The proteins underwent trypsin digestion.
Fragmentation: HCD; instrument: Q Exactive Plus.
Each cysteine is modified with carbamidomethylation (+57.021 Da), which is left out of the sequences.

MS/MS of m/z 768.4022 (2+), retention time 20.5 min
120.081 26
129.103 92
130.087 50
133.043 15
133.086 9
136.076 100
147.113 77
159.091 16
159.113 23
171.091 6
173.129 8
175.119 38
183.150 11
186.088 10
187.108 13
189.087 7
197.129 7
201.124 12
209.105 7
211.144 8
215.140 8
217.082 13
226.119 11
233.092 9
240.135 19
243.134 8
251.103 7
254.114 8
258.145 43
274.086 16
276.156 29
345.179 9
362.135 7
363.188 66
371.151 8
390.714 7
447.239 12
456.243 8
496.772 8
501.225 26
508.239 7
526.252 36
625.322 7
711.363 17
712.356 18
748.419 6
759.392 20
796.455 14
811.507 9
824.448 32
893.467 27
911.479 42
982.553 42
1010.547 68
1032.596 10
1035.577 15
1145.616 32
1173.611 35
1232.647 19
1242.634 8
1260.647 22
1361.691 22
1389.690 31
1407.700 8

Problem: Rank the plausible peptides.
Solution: (+42.01)-ACARPLISVYSEK (0.99)

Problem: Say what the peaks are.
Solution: y1-H2O (129.103); y1-NH3 (130.087); immonium C(cam) (133.043); immonium Y (136.076); y1 (147.113); internal SV-CO (159.113); internal IS-CO (173.129); internal PL-CO (183.150); internal SV (187.108); internal SE-CO (189.087); internal IS (201.124); internal PL (211.144); internal SE (217.082); internal YS-H2O (233.092); internal YS (251.103); y2-H2O (258.145); b2 (274.086); y2 (276.156); y3-H2O (345.179); y3 (363.188); b8-H2O^2 (447.239); b8^2 (456.243); b9-H2O^2 (496.772); b4 (501.225); y4-H2O (508.239); y4 (526.252); y5 (625.322); b6 (711.363); y6 (712.356); precursor-H2O^2 (759.392); a7 (796.455); b7 (824.448); b8-H2O (893.467); b8 (911.479); a9 (982.553); b9 (1010.547); y9 (1035.577); a10 (1145.616); b10 (1173.611); a11 (1232.647); b11-H2O (1242.634); b11 (1260.647); a12 (1361.691); b12 (1389.690)